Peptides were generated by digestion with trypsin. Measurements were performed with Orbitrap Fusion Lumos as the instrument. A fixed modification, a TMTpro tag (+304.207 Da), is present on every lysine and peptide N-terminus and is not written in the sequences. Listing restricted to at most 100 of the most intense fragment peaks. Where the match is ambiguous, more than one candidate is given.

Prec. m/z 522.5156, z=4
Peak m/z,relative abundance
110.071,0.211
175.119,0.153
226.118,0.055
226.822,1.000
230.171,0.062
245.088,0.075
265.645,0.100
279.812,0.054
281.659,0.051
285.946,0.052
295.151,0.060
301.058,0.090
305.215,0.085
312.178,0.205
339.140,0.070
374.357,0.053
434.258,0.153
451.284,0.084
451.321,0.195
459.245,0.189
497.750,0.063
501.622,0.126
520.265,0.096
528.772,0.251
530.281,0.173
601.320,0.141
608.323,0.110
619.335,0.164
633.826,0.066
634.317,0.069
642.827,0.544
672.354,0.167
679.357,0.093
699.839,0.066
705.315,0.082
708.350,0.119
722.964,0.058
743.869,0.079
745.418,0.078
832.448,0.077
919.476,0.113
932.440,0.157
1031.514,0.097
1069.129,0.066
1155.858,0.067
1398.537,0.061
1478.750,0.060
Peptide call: EQGVNSHVEMAAAFHR [very strong, 99%]
Mods: only the fixed ones | Chemical formula: C83[13C]7H140N26[15N]2O27S | Calculated mass: 2086.0339 Da | Bond coverage: 13 of 15 | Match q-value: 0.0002 | Observed mass: 2086.033 Da | Order taken from the database: Q2-G3, V4-N5
Fragment assignments:
110.071 → Imm-H
175.119 → y1
265.645 → y4++
295.151 → y2-NH3
305.215 → whole tag
312.178 → y2
339.140 → int. NSH
434.258 → b1
459.245 → y3
520.265 → b7-NH3++
528.772 → b7++
530.281 → y4
601.320 → y5
619.335 → b3
633.826 → b9-H2O++
634.317 → b9-NH3++
642.827 → b9++
672.354 → y6
699.839 → b10-NH3++
708.350 → b10++
743.869 → b11++
832.448 → b5
919.476 → b6
932.440 → y8
1031.514 → y9